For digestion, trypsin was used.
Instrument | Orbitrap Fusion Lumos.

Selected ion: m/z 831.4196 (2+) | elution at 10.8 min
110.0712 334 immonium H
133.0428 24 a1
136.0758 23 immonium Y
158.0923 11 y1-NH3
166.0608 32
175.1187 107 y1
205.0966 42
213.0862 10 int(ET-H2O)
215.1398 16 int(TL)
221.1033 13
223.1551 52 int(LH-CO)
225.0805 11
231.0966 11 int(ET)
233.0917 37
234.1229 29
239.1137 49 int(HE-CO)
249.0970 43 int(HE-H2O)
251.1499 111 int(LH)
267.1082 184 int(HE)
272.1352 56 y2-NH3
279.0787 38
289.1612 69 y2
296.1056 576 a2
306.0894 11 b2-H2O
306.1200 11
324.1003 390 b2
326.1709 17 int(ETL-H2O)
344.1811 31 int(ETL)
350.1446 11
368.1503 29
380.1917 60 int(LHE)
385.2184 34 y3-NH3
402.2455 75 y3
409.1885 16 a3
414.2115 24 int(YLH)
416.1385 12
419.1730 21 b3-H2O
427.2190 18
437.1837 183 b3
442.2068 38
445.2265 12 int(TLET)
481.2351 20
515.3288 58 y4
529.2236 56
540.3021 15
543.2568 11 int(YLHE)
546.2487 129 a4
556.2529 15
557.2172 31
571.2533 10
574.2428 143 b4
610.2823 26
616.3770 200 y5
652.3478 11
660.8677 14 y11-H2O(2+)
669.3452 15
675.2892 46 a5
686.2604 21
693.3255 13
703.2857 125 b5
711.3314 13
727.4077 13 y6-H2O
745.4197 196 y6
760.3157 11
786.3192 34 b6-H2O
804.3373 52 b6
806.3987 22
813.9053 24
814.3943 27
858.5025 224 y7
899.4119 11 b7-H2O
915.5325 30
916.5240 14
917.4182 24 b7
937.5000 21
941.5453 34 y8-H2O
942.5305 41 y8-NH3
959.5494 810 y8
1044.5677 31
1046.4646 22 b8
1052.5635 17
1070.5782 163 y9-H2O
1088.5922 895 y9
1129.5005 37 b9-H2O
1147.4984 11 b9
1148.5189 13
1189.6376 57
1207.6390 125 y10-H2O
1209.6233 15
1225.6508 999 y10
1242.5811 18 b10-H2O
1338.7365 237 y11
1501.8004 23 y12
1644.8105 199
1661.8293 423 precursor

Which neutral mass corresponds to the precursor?
Taking the proton mass 1.00728 off the m/z and then multiplying by 2 gives 1660.825 Da.

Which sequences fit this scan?
C(cam)YLHETLETIINR (99%)